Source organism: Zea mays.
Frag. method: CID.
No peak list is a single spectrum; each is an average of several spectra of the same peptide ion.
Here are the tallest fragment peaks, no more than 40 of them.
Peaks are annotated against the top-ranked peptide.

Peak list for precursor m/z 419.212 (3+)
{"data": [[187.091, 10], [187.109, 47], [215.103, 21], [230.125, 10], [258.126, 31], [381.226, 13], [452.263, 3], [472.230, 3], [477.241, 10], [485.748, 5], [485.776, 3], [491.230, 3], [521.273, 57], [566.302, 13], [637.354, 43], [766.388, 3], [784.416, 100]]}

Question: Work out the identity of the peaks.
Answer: 381.226 y3 | 452.263 y4 | 566.302 y5 | 637.354 y6 | 784.416 y7 | 485.748 y8++ | 521.273 y9++ | 215.103 b2 | 472.230 b4 | 477.241 y8-NH3++ | 187.109 a2 | 258.126 int(AW)

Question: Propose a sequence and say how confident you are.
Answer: DVAWFANAPHK 0.99